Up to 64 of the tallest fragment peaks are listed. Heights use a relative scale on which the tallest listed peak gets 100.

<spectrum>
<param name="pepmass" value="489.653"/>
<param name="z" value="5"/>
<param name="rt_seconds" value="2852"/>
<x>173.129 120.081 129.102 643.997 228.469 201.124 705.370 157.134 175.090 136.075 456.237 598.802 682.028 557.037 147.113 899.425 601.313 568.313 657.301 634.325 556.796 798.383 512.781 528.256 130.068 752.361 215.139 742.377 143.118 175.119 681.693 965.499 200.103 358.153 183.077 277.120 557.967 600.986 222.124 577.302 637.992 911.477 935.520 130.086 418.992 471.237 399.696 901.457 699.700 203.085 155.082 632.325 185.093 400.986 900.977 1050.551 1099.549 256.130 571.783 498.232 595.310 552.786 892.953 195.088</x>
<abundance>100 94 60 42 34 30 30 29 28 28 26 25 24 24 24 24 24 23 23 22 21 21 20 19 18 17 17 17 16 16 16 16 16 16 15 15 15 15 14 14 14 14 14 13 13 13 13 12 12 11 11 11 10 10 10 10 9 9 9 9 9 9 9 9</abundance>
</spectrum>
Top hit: MAQALEELRSQHDEQVRLYK
P(correct): 90%
Next best: none
Modified residues: none
Formula: C104H170N32O34S
Matched intensity: 28%
Bond coverage: 9 of 19
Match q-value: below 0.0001
From protein: Lamin-B2 (LMNB2, Q03252)
Location: 256-275
Species: Homo sapiens
Observed mass: 2443.229 Da
Peak assignments: {"129.10": "y1-H2O", "130.09": "y1-NH3", "136.08": "Y immonium", "147.11": "y1", "175.09": "a2", "203.09": "b2", "498.23": "b5-NH3", "557.97": "y13+++", "600.99": "y14+++", "644.00": "y15+++", "681.69": "y16+++", "682.03": "y16+++ isotope", "705.37": "y17+++", "900.98": "y14++", "935.52": "y7", "965.50": "y15++", "1050.55": "y8"}

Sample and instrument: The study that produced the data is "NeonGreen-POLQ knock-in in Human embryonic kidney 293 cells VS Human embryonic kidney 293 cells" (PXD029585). The sample was sourced from Homo sapiens. Sample conditions: strain: HEK-293T; material: nuclear extract; extract: mNeonGreen-Trap immunoprecipitation. The digest was prepared with trypsin. Mass spectrometer Orbitrap Exploris 480, fragmentation HCD.